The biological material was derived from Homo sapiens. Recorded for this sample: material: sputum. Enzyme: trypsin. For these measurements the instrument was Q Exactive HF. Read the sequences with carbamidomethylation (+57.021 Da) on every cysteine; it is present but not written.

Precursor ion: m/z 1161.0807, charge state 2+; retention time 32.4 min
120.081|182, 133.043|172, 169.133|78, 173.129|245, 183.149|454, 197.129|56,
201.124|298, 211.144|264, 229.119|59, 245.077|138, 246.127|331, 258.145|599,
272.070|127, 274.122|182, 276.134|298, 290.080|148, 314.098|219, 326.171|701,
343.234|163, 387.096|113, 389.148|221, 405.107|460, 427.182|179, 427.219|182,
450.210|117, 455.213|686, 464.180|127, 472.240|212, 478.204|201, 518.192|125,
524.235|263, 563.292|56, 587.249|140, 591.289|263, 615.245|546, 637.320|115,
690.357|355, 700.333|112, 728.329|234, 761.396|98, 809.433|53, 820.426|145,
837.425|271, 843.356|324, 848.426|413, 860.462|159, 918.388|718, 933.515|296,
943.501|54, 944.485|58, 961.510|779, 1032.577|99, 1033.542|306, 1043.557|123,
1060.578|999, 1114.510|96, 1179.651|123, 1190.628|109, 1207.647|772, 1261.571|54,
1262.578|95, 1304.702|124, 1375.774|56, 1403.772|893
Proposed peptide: SLGLPENHIVFPVPIDQ[Deamidated]CIDG
Confidence in the match: strong
Other possibilities: none
Modified residues: deamidation on Q17 | Molecular formula: C104H161N25O33S | Matched intensity: 68% | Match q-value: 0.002 | Stretches of unproven order: S1-L2, L4-H8, P14-Q17, C18-G21
Peak assignments: {"464.180": "y4+", "918.388": "y8+", "1114.510": "y10+", "1261.571": "y11+", "201.124": "b2+", "258.145": "b3+", "848.426": "b8+", "961.510": "b9+", "1060.578": "b10+", "1207.647": "b11+", "1304.702": "b12+", "1403.772": "b13+", "943.501": "b9-H2O+", "944.485": "b9-NH3+", "1043.557": "b10-NH3+", "1190.628": "b11-NH3+", "173.129": "a2+", "820.426": "a8+", "933.515": "a9+", "1032.577": "a10+", "1179.651": "a11+", "1375.774": "a13+", "326.171": "internal PID", "389.148": "internal CID", "405.107": "internal DQ[Deamidated]C", "455.213": "internal PIDQ[Deamidated]", "478.204": "internal PENH", "518.192": "internal IDQ[Deamidated]C", "591.289": "internal PENHI", "615.245": "internal PIDQ[Deamidated]C", "690.357": "internal PENHIV", "728.329": "internal PIDQ[Deamidated]CI", "120.081": "imm. F", "133.043": "imm. C(cam)"}